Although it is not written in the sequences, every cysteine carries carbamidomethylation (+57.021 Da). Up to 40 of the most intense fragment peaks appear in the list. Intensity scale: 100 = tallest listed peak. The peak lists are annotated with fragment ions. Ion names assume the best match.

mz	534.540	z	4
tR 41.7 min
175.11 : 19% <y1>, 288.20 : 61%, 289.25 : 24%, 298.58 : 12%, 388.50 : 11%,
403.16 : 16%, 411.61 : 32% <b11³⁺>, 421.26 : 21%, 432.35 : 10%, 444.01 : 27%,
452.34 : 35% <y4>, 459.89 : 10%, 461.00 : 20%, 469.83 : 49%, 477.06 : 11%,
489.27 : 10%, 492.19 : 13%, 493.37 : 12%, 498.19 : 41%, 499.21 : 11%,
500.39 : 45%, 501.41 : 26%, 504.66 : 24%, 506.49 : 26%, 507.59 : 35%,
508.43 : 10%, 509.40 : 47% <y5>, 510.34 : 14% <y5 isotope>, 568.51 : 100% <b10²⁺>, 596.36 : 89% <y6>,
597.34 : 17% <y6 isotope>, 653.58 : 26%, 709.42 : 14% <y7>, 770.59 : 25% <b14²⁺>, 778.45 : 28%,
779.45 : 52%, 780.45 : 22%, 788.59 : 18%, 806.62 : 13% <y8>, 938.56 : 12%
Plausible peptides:
#1 REEAPSLRPVPPPISGGGYR (99%)
Mods: none | Molecular formula: C94H151N29O28 | Monoisotopic mass: 2134.1283 Da | Matched intensity: 37% | Bonds covered: 8 of 19 | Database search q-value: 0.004 | Observed mass: 2134.131 Da | Stretches of unproven order: R1-V10, G17-Y19

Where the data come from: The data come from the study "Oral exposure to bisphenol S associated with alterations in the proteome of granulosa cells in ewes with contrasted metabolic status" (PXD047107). Species of origin: Ovis aries. The study examines how chronic oral bisphenol S exposure (0 or 50 µg/kg/day) affects the granulosa cell proteome of ewes on restricted or well-fed diets, in a 2x2 design with 4 pooled biological replicates per group. Recorded for this sample: strain: Ile-de-France; material: granulosa cells from preovulatory follicles; fraction: gel band 1. Digest: trypsin. Source instrument: LTQ Orbitrap Velos. Fragment tolerance: 0.5 m/z.